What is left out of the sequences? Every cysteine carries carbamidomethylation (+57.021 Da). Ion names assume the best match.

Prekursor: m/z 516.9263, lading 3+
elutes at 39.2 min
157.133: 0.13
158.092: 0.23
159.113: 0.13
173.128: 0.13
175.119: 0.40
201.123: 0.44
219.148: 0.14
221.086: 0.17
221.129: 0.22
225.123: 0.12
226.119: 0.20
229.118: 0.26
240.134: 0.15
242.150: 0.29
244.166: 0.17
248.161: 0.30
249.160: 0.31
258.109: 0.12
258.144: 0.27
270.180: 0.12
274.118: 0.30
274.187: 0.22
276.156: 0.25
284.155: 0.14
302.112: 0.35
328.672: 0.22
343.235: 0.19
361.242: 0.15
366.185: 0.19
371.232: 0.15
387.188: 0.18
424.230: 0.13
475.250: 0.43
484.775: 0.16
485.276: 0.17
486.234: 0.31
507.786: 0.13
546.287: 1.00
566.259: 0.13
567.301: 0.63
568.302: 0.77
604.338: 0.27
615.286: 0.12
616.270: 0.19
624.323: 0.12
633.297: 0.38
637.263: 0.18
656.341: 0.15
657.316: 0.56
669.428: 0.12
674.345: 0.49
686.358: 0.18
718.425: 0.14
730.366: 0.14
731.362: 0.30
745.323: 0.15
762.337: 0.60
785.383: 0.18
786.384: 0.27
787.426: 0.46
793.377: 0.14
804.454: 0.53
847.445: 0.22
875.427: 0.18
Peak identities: b2-NH3 226.119; y2-H2O 258.144; y2 276.156; y6-H2O^2 328.672; y3-NH3 387.188; y4 475.250; b4 486.234; y5 546.287; b5-H2O 615.286; b5-NH3 616.270; b5 633.297; y6-H2O 656.341; y6-NH3 657.316; y6 674.345; b6-NH3 745.323; b6 762.337; y7 787.426; b7 875.427
What it could be:
#1 NKENFELQAAQEK (firm)
Elemental formula: C66H105N19O24 | Bond coverage: 7 of 12 | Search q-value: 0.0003 | Order not shown by the fragments: N1-N4, A10-Q11, E12-K13

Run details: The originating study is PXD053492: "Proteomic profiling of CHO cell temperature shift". The sample originates from Cricetulus griseus. Experimental condition: strain: CHO-K1 (monoclonal antibody producing); material: cells; medium: SFM-II; treatment: 37 °C (no shift). The digesting enzyme was trypsin. Fragmentation by HCD; spectra measured on Orbitrap Eclipse.